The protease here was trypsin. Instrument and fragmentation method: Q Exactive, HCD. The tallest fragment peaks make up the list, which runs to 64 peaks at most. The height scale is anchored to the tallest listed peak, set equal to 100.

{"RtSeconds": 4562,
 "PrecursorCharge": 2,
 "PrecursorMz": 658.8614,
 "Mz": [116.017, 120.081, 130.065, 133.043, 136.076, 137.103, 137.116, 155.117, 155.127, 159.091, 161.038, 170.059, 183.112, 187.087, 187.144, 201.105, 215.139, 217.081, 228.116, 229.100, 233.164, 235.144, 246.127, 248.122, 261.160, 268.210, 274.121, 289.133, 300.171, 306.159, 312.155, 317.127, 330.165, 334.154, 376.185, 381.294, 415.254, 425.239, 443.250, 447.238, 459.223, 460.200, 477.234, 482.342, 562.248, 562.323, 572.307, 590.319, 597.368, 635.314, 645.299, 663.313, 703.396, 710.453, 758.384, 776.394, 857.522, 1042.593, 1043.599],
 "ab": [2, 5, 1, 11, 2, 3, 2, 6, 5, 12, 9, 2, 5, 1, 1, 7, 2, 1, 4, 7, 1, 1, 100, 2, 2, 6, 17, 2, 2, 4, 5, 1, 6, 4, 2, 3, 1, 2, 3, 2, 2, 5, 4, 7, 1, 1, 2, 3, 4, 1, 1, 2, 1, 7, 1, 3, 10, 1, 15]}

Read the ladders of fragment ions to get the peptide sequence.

The neutral mass calculated from the precursor m/z 658.8614 and charge 2+ is 1315.708 Da.

y ions in order from the C-terminus, measured from water plus a proton (19.018):
y1 155.127: +136.109 = K(+8.01)
y2 268.210: +113.083 = L/I
y3 381.294: +113.084 = L/I
y4 482.342: +101.048 = T
y5 597.368: +115.026 = D
y6 710.453: +113.085 = L/I
y7 857.522: +147.069 = F
y8 1043.599: +186.077 = W
Gap between the last y ion and the whole peptide (MH+): 273.12 = perhaps C(+57.02) + L/I, or S + W (order unknown)

b series, N-terminal residue first, counted from a proton (1.007):
b2 274.121: +273.114 = perhaps C(+57.02) + L/I, or S + W (order unknown)
b3 460.200: +186.079 = W

Putting the steps together: <273.114>WFLDTLLK[Label:13C(6)15N(2)]. This is not a full sequence. Mass does not tell L from I, so L stands for either.

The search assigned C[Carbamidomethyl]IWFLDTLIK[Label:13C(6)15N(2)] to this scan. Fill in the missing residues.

The gap of 273.114 is C[Carbamidomethyl]I, calculated 273.115.
The whole peptide comes to 1315.709 Da, against 1315.708 measured.

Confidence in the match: 99%
Peaks accounted for:
y1: 155.127
y2: 268.210
y3: 381.294
y4: 482.342
y5: 597.368
y6: 710.453
y7: 857.522
y8: 1043.599
b2: 274.121
b3: 460.200
y1-H2O: 137.116
a1: 133.043
a2: 246.127
internal-TL-CO: 187.144
internal-TL: 215.139
internal-DT: 217.081
internal-FL-CO: 233.164
internal-FL: 261.160
internal-IW: 300.171
internal-WF-CO: 306.159
internal-LDT-H2O: 312.155
internal-LDT: 330.165
internal-WF: 334.154
internal-FLD: 376.185
internal-LDTL: 443.250
internal-IWF: 447.238
internal-FLDT: 477.234
imm(F): 120.081
imm(W): 159.091